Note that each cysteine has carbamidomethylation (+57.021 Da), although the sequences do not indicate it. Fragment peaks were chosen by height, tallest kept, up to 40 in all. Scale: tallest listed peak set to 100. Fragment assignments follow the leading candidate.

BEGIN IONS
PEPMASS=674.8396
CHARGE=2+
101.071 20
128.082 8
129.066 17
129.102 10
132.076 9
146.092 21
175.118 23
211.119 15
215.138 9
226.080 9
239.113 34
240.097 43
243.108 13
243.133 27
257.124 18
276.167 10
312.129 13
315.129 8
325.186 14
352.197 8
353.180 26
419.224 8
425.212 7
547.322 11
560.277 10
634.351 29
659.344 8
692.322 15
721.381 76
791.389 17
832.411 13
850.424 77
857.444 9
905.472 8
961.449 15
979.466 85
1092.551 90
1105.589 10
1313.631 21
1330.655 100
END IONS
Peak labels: [(101.071, "a1"), (175.118, "y1"), (215.138, "int. LT"), (239.113, "b2-H2O"), (240.097, "b2-NH3"), (243.133, "int. LE"), (257.124, "b2"), (276.167, "y2"), (352.197, "b3-H2O"), (353.180, "b3-NH3"), (547.322, "y5"), (634.351, "y6"), (721.381, "y7"), (832.411, "y8-H2O"), (850.424, "y8"), (961.449, "y9-H2O"), (979.466, "y9"), (1092.551, "y10")]
Sequence: QQLEESSSALTR, probability 0.99
Modifications: none
Backbone bonds with an ion: 8 of 11
Protein: Centrosomal protein of 131 kDa (CEP131, Q9UPN4)
Species: Homo sapiens
Residues the ladder does not order: S8-L10

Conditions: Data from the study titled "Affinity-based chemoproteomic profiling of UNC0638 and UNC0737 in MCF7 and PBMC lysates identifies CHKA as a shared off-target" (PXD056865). Taxonomy: Homo sapiens. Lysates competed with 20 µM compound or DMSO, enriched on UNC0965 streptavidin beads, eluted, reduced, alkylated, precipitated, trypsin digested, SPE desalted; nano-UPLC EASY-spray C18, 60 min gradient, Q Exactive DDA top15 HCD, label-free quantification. Sample details: strain: peripheral blood mononuclear cells; material: whole cell lysate; extract: affinity pull-down on immobilised UNC0965 (biotinylated UNC0638). The peptides result from digestion with trypsin. The instrument used was Q Exactive. Peaks come from MaxQuant's processed lists, in which most multiply charged fragments are given as 1+.